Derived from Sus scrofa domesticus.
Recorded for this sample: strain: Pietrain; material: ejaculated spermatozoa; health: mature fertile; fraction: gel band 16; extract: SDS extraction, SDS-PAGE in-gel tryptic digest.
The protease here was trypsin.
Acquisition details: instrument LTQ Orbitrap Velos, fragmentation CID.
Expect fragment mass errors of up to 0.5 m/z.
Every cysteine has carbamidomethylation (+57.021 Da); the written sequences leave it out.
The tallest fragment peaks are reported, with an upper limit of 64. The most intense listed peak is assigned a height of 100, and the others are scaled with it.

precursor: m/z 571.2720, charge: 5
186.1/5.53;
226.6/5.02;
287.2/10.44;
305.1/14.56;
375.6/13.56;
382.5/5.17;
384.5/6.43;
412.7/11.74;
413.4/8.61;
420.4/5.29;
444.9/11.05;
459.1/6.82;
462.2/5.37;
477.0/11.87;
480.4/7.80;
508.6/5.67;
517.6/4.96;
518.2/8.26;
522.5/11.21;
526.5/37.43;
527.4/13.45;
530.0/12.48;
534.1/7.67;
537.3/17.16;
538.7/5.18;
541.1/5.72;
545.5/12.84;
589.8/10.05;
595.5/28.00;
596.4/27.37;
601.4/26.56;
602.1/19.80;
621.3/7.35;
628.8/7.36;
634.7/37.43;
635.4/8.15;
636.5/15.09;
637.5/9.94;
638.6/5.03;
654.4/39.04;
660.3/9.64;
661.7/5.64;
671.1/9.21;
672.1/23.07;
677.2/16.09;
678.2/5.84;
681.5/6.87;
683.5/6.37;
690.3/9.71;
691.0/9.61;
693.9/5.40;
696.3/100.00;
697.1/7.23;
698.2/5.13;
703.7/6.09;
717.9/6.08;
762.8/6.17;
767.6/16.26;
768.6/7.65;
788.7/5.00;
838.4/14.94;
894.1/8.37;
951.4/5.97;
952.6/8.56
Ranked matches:
1) IRPISSIGQVQSYM[Oxidation]EHHCHNATDR 90%
Modifications: oxidation on M14; Elemental formula: C118H186N40O39S2; Mass error: -0.2 ppm; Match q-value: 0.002; Observed mass: 2851.324 Da
Fragment assignments:
384.5  b7++
412.7  b8++
462.2  y4
477.0  b9++
480.4  b4
526.5  b10++
601.4  y14+++
634.7  y15+++
636.5  b6-H2O
654.4  b6
677.2  y16+++
696.3  y17+++ or y6-NH3
767.6  b7
768.6  b7 isotope
952.6  b9